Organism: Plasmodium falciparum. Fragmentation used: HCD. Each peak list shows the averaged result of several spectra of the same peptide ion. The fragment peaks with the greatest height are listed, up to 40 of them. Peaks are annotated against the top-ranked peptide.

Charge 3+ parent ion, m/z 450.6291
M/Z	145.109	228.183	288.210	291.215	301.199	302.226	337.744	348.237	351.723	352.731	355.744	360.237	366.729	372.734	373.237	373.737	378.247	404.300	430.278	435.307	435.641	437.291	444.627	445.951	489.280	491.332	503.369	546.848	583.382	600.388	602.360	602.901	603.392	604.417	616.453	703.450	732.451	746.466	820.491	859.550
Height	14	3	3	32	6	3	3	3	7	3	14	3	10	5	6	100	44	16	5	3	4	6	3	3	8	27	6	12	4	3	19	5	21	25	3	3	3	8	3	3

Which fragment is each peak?
y(1)+ = 291.215 | y(2)+ = 378.247 | y(3)+ = 491.332 | y(4)+ = 604.417 | y(6)+ = 820.491 | y(7)++ = 546.848 | b(4)+ = 746.466 | b(4)++ = 373.737 | b(5)+ = 859.550 | b(5)++ = 430.278 | y(2)-H2O+ = 360.237 | precursor-H2O+++ = 444.627 | internal K[iTRAQ4plex]TD = 489.280 | internal K[iTRAQ4plex]TDI = 602.360 | whole tag = 145.109

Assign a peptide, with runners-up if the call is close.
[iTRAQ4plex]-IK[iTRAQ4plex]TDILSK[iTRAQ4plex]
Certainty: 99%

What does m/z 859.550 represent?
The annotation at m/z 859.550 is b(5)+, which stands for the first 5 residues (IKTDI), charge 1+.

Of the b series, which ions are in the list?
b4 and b5.

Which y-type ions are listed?
y1, y2, y3, y4, y6 and y7.